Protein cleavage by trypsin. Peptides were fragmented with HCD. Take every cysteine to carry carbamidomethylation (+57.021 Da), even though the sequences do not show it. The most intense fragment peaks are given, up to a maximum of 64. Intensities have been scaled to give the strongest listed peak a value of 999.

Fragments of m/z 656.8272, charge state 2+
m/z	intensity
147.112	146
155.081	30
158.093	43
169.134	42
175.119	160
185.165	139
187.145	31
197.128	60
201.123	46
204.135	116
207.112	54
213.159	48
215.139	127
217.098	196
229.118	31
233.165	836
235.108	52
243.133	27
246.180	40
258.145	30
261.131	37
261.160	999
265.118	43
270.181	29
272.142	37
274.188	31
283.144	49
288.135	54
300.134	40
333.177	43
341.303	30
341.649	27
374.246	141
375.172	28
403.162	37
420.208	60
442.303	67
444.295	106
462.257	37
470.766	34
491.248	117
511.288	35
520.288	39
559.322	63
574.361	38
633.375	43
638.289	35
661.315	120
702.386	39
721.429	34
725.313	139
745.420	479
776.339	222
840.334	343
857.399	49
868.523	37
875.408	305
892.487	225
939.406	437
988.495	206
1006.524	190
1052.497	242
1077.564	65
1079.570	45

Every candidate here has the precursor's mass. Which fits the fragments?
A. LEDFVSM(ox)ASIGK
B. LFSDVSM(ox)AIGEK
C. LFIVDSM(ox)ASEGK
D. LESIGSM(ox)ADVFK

Candidate C, LFIVDSM(ox)ASEGK.

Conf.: 0.99
Peak identities: b_2 (261.160), a_2 (233.165), y_9 (939.406), y_8 (840.334), y_9-CH4SO (875.408), y_10 (1052.497), y_8-CH4SO (776.339), y_10-CH4SO (988.495), y_1 (147.112), b_3 (374.246), y_7 (725.313), internal-IV-CO (185.165), y_7-CH4SO (661.315), y_5 (491.248), y_2 (204.135), y_4 (420.208), internal-IV (213.159), y_3 (333.177), y_6 (638.289)